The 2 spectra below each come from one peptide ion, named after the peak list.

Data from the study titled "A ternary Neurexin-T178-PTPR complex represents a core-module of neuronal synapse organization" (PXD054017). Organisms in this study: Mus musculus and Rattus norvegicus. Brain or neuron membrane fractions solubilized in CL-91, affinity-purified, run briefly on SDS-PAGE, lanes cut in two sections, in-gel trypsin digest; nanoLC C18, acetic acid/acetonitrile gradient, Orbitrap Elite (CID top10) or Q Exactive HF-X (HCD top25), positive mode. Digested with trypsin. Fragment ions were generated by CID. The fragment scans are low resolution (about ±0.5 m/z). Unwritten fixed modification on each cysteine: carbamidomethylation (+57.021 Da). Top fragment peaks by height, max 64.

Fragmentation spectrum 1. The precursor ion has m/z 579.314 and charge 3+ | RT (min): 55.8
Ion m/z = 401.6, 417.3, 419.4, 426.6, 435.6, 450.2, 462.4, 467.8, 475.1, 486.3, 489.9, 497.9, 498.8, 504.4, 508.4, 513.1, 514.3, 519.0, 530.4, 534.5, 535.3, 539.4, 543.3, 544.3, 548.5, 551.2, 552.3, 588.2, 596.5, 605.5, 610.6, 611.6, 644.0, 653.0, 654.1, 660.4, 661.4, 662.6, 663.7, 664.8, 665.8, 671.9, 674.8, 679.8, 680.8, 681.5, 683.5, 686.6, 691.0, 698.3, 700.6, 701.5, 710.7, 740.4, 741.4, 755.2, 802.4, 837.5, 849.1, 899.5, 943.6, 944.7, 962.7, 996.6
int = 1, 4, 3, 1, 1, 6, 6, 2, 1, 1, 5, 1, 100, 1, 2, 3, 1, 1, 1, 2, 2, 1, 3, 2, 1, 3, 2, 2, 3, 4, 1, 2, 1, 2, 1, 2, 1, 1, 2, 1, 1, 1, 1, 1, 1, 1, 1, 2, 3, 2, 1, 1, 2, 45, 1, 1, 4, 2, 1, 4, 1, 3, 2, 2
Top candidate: RFLPPEPPPSWSGIR [almost certain]
Fragment ions: 417.3 b3 | 419.4 b7^2+ | 450.2 y8^2+ | 489.9 y9-18^2+ | 498.8 y9^2+ | 660.4 y12^2+ | 740.4 b6 | 741.4 b6 M+1 | 802.4 y7 | 837.5 b7 | 899.5 y8 | 996.6 y9

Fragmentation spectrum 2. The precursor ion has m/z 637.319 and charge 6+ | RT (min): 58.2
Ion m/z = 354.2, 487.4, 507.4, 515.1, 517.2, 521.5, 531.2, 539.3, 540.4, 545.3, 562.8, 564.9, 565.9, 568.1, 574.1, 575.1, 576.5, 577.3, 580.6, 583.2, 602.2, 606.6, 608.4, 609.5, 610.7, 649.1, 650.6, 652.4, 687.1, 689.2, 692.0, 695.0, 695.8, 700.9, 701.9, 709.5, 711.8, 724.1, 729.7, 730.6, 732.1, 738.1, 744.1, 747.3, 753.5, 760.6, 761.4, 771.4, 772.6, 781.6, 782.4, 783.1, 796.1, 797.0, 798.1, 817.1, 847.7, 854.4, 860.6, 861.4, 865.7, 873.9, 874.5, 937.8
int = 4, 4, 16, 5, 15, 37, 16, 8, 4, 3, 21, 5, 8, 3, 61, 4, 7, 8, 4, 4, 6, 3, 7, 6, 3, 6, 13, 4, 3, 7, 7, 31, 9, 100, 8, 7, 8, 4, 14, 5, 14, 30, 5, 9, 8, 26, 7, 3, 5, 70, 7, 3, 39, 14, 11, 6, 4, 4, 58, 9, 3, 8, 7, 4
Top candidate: GHSQHLEHLLFYGAEPGAQNASGNTALHICALYNK [almost certain]
Fragment ions: 608.4 y5 | 650.6 b11^2+ | 700.9 y20^3+ | 732.1 b12^2+ | 753.5 b21^3+ | 760.6 b13^2+ | 781.6 y14^2+ | 796.1 b14^2+ | 860.6 b15^2+